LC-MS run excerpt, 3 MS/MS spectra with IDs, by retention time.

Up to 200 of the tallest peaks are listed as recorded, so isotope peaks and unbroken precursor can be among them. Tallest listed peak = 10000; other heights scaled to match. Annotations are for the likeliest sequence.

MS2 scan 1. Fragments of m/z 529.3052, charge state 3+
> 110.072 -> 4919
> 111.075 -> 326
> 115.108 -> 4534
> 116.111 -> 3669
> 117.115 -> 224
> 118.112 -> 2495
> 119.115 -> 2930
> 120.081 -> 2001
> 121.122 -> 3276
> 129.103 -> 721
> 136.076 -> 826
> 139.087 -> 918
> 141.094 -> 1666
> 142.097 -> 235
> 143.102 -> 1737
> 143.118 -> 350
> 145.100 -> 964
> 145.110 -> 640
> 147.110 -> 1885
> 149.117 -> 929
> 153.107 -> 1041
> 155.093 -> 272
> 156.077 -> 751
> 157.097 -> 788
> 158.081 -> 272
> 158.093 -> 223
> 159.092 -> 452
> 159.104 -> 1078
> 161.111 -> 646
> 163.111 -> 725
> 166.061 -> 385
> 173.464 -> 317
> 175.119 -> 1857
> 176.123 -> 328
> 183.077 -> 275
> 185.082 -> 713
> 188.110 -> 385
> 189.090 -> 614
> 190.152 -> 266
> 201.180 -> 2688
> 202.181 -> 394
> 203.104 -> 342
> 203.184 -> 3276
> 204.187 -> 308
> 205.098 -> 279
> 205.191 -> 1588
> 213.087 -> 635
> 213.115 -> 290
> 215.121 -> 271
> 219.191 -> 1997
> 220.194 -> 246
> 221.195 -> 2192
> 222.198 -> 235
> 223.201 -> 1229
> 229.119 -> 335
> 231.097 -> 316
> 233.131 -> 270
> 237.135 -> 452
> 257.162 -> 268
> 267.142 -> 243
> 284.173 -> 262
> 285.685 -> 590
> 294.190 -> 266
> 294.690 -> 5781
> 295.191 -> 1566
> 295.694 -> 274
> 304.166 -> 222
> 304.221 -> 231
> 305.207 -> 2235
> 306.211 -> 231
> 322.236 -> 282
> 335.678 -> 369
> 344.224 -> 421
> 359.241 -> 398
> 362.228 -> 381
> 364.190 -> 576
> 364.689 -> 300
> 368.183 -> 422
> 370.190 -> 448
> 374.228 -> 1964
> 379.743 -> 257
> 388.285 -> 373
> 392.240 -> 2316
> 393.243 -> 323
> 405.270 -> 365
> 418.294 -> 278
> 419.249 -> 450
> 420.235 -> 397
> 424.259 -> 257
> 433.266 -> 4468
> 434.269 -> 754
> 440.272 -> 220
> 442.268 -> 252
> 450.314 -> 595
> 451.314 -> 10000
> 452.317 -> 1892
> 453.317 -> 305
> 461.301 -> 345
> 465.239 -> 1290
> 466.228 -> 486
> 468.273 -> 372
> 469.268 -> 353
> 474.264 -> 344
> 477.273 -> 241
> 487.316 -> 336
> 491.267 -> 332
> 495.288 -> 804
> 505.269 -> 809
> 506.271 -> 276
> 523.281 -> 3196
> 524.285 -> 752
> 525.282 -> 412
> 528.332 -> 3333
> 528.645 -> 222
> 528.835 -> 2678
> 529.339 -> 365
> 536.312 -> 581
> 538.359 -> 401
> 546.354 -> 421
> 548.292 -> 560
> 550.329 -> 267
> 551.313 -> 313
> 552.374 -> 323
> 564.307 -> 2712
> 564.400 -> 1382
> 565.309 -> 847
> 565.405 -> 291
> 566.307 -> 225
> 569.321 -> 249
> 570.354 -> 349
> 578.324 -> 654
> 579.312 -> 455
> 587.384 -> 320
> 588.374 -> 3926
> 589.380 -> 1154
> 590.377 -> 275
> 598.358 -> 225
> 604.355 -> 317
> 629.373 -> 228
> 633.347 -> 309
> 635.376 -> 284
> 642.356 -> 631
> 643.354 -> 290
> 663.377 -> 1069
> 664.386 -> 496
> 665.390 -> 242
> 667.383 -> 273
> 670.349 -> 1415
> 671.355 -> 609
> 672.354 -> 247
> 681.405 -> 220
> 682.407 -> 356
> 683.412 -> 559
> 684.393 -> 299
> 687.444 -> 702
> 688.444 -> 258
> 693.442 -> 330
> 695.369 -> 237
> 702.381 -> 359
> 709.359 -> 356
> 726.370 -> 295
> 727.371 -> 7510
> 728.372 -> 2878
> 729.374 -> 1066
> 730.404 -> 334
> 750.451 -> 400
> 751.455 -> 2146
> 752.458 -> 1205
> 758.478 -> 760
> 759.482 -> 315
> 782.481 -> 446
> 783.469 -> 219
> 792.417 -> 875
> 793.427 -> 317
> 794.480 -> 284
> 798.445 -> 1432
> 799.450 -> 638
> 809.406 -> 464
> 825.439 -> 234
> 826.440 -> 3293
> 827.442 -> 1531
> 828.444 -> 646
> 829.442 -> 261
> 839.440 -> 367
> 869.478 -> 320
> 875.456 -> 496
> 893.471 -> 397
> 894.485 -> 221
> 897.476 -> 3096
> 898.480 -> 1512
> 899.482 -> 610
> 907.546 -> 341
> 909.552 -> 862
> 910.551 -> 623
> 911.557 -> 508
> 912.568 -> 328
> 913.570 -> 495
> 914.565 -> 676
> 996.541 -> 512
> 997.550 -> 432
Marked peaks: 110.07 is H immonium, 111.08 is H immonium isotope, 115.11 is tag reporter, 116.11 is tag reporter, 117.12 is tag reporter, 118.11 is tag reporter, 119.12 is tag reporter, 121.12 is tag reporter, 129.10 is internal GV-CO, 157.10 is internal GV, 205.10 is internal FG, 237.14 is internal VH, 294.69 is y2^2+, 295.19 is y2^2+ isotope, 295.69 is y2^2+ 2nd isotope, 304.17 is internal FGV, 344.22 is y3^2+, 379.74 is y4^2+, 392.24 is b1, 393.24 is b1 isotope, 451.31 is y1, 452.32 is y1 isotope, 453.32 is y1 2nd isotope, 495.29 is a2, 505.27 is b2-H2O, 506.27 is b2-H2O isotope, 523.28 is b2, 524.29 is b2 isotope, 588.37 is y2, 589.38 is y2 isotope, 642.36 is a3, 643.35 is a3 isotope, 670.35 is b3, 671.36 is b3 isotope, 672.35 is b3 2nd isotope, 687.44 is y3, 688.44 is y3 isotope, 709.36 is b4-H2O, 727.37 is b4, 728.37 is b4 isotope, 729.37 is b4 2nd isotope, 758.48 is y4, 759.48 is y4 isotope, 798.45 is a5, 799.45 is a5 isotope, 826.44 is b5, 827.44 is b5 isotope, 828.44 is b5 2nd isotope, 829.44 is b5 3rd isotope, 869.48 is a6, 897.48 is b6, 898.48 is b6 isotope, 899.48 is b6 2nd isotope, 914.57 is y6, 996.54 is b7, 997.55 is b7 isotope
Matches:
1. (itraq8)-SMFGVAVHK(itraq8) isolated at M+2, probability 90%
PTMs: an iTRAQ 8-plex tag on the N-terminus and an iTRAQ 8-plex tag on K9
Explained intensity: 48%
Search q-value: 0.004
Order taken from the database: none

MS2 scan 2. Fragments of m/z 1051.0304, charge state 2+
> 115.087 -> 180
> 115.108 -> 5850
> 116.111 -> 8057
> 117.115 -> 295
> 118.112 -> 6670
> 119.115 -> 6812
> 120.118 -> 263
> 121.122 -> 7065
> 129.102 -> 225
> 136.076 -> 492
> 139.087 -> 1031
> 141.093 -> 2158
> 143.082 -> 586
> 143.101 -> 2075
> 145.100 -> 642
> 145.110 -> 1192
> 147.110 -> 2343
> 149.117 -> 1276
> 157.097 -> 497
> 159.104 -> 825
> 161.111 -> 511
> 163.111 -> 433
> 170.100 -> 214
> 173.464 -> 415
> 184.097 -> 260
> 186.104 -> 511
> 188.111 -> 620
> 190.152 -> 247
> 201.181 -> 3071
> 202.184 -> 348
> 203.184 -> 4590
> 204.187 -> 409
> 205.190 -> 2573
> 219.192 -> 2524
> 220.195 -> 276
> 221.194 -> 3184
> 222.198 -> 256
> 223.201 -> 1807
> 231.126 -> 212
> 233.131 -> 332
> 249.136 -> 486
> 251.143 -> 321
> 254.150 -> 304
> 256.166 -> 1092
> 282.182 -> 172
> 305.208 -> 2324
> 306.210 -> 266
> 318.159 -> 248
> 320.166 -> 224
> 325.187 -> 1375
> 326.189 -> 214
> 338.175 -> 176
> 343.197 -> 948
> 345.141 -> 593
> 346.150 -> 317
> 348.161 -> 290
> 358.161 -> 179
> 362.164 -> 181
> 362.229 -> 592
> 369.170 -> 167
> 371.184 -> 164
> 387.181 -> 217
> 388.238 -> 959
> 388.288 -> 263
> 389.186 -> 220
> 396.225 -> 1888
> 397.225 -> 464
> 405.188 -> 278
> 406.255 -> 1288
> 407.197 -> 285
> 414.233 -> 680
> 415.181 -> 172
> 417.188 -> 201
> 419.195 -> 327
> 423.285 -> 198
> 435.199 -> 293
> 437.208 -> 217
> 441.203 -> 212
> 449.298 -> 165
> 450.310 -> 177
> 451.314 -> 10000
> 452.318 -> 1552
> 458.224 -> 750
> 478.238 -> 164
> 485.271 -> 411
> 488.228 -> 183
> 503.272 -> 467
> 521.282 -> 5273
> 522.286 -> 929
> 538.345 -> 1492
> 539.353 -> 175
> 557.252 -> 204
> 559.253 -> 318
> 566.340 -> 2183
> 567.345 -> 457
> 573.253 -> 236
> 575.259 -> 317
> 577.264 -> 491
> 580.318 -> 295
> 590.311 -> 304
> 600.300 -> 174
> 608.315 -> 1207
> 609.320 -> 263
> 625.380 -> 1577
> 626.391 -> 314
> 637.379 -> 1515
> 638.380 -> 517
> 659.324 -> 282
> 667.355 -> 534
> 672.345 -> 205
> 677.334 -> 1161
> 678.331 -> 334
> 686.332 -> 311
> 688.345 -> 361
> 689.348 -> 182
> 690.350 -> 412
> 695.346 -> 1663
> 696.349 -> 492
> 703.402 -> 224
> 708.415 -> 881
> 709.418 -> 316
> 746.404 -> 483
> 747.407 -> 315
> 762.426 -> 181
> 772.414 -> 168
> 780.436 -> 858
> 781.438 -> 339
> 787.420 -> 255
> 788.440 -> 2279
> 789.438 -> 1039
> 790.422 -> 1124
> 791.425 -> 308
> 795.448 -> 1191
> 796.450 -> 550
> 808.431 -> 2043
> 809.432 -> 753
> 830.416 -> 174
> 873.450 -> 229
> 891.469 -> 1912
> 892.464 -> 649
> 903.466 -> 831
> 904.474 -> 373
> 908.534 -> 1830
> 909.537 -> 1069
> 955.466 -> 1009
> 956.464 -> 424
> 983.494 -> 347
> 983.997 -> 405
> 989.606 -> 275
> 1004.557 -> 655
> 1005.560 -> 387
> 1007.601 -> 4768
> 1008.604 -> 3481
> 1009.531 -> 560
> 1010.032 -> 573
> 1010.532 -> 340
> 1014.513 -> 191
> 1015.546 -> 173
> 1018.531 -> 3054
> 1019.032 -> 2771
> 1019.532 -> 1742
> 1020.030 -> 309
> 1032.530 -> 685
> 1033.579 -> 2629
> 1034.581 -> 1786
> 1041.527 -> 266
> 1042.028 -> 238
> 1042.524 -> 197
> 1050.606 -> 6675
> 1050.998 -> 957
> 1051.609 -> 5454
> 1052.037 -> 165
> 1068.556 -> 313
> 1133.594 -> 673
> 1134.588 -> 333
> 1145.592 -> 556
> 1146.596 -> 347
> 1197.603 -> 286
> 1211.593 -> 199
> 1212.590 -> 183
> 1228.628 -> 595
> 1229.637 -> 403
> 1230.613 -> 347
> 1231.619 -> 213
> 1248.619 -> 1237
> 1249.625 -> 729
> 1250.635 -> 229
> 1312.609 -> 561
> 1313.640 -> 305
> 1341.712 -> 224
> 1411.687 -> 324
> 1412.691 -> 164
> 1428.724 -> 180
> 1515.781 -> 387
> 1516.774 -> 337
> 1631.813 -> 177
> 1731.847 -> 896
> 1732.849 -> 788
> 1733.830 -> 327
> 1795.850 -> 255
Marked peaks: 115.11 is tag reporter, 116.11 is tag reporter, 117.12 is tag reporter, 118.11 is tag reporter, 119.12 is tag reporter, 120.12 is tag reporter, 121.12 is tag reporter, 136.08 is Y immonium, 305.21 is tag ion, 306.21 is tag ion isotope, 358.16 is internal LED, 406.26 is b1, 451.31 is y1, 452.32 is y1 isotope, 503.27 is b2-H2O, 521.28 is b2, 522.29 is b2 isotope, 538.35 is y2, 539.35 is y2 isotope, 580.32 is a3, 590.31 is b3-H2O, 608.32 is b3, 609.32 is b3 isotope, 625.38 is y3, 667.36 is a4, 677.33 is b4-H2O, 695.35 is b4, 696.35 is b4 isotope, 780.44 is a5, 781.44 is a5 isotope, 788.44 is y4, 789.44 is y4 isotope, 790.42 is b5-H2O, 791.43 is b5-H2O isotope, 808.43 is b5, 809.43 is b5 isotope, 891.47 is b6-CH4SO, 892.46 is b6-CH4SO isotope, 903.47 is y5, 904.47 is y5 isotope, 955.47 is b6, 956.46 is b6 isotope, 1004.56 is b7-CH4SO, 1005.56 is b7-CH4SO isotope, 1014.51 is y6-H2O, 1018.53 is precursor-CH4SO^2+, 1019.03 is precursor-CH4SO^2+ isotope, 1019.53 is precursor-CH4SO^2+ 2nd isotope, 1020.03 is precursor-CH4SO^2+ 3rd isotope, 1041.53 is precursor-H2O^2+, 1042.03 is precursor-H2O^2+ isotope, 1042.52 is precursor-H2O^2+ 2nd isotope, 1068.56 is b7, 1133.59 is b8-CH4SO, 1145.59 is y7, 1146.60 is y7 isotope, 1197.60 is b8, 1228.63 is y8-CH4SO, 1229.64 is y8-CH4SO isotope, 1248.62 is b9-CH4SO, 1249.63 is b9-CH4SO isotope, 1250.64 is b9-CH4SO 2nd isotope, 1312.61 is b9, 1341.71 is y9-CH4SO, 1411.69 is b10-CH4SO, 1412.69 is b10-CH4SO isotope, 1515.78 is y11-CH4SO, 1516.77 is y11-CH4SO isotope
Matches:
1. (itraq8)-TDSSLM(ox)LEDYSSK(itraq8) isolated at M+1, probability 99%
PTMs: an iTRAQ 8-plex tag on the N-terminus, oxidation on M6 and an iTRAQ 8-plex tag on K13
Explained intensity: 49%
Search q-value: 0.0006
Order taken from the database: none

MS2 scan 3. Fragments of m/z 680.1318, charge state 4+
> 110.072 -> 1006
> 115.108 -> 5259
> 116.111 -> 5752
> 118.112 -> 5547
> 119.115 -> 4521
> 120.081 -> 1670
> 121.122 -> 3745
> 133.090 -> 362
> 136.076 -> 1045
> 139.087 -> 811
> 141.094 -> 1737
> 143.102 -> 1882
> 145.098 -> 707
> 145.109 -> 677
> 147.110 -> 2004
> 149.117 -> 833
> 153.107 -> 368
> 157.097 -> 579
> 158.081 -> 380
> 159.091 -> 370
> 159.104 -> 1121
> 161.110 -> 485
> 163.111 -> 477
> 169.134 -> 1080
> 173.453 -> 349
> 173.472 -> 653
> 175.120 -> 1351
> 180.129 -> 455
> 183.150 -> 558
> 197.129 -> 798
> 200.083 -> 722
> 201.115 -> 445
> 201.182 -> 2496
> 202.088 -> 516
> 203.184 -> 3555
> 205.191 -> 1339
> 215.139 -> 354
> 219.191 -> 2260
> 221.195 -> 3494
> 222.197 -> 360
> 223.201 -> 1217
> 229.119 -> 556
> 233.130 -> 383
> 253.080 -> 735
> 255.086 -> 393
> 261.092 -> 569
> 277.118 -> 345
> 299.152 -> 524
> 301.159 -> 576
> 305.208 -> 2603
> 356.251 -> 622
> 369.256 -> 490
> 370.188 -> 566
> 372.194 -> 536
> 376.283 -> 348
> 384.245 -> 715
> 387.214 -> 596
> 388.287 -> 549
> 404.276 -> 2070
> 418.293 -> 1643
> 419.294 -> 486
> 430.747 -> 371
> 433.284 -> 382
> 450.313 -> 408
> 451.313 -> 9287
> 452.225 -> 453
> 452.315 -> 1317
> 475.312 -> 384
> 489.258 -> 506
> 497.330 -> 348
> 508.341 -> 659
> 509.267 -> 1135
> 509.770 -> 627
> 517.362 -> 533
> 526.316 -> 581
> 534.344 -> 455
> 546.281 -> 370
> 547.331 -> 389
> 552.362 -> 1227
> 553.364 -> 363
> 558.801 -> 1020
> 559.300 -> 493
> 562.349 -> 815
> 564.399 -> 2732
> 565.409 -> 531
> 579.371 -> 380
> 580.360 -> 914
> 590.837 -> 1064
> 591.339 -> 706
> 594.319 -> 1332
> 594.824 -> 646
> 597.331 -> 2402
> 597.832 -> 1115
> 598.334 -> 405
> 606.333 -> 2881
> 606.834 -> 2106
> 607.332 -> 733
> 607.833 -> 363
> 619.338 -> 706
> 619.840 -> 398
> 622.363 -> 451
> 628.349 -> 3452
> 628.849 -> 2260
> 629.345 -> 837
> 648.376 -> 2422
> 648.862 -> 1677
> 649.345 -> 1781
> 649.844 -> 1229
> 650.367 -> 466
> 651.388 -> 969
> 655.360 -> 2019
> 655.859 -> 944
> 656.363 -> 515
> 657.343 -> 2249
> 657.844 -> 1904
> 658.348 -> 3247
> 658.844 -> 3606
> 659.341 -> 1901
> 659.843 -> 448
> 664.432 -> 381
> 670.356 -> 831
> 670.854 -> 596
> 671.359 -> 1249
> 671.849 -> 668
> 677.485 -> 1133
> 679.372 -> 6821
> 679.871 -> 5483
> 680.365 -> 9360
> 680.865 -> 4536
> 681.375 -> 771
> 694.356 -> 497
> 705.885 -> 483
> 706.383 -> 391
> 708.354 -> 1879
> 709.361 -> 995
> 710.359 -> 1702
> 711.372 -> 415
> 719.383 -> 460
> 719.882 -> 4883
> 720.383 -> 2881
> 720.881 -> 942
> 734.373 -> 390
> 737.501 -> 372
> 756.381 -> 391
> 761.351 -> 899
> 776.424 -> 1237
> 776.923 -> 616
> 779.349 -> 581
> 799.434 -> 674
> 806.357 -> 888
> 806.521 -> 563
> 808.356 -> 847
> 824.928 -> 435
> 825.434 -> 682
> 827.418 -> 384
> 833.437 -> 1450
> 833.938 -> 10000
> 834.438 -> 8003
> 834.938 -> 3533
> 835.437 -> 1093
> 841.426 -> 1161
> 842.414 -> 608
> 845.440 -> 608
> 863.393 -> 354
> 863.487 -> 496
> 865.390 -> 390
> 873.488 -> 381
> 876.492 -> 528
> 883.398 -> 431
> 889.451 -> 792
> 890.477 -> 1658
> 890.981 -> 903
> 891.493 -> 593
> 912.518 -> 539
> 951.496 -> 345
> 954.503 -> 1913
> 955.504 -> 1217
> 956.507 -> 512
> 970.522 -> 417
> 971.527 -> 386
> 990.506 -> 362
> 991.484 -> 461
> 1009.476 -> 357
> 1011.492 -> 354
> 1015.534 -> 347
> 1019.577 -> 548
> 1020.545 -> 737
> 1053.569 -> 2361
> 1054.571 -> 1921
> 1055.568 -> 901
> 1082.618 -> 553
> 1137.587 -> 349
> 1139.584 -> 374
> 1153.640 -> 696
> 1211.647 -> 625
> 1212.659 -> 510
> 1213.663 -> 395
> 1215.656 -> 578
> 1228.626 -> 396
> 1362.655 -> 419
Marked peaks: 115.11 is tag reporter, 116.11 is tag reporter, 118.11 is tag reporter, 119.12 is tag reporter, 121.12 is tag reporter, 305.21 is tag ion, 369.26 is b1^2+, 433.28 is b3^2+, 451.31 is y1, 452.32 is y1 isotope, 526.32 is b5^2+, 564.40 is y2, 590.84 is b6^2+, 591.34 is b6^2+ isotope, 655.36 is b7^2+, 655.86 is b7^2+ isotope, 656.36 is b7^2+ 2nd isotope, 677.49 is y3, 711.37 is b8-NH3^2+, 719.88 is b8^2+, 720.38 is b8^2+ isotope, 720.88 is b8^2+ 2nd isotope, 737.50 is b1, 776.42 is b9^2+, 776.92 is b9^2+ isotope, 806.52 is y4, 824.93 is b10-H2O^2+, 825.43 is b10-NH3^2+, 833.44 is y11^2+, 833.94 is b10^2+, 834.44 is b10^2+ isotope, 834.94 is b10^2+ 2nd isotope, 835.44 is b10^2+ 3rd isotope, 889.45 is y12-NH3^2+, 890.48 is b11^2+, 890.98 is b11^2+ isotope, 990.51 is y15^2+
Matches:
1. (itraq8)-K(itraq8)GAGEEEEIDIMELLK(itraq8) isolated at M+1, probability 99%
PTMs: an iTRAQ 8-plex tag on the N-terminus, an iTRAQ 8-plex tag on K1 and an iTRAQ 8-plex tag on K16
Explained intensity: 34%
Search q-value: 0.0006
Order taken from the database: G2-A3, G4-E5

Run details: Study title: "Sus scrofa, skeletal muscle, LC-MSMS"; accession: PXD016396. Sample organism: Sus scrofa domesticus. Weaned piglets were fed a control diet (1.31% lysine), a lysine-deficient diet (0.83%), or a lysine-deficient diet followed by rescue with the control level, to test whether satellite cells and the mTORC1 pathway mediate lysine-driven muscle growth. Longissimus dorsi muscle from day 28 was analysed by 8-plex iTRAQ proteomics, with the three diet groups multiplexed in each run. Experimental condition: run type: fraction series; strain: Duroc x Landrace x Large White crossbred; material: longissimus dorsi skeletal muscle; multiplexed diets: control (1.31% lysine), lysine deficiency (0.83% lysine), lysine rescue, pooled reference; fraction: 8. Proteins were cut into peptides with trypsin. Fragment spectra were generated by HCD and measured on Orbitrap Fusion.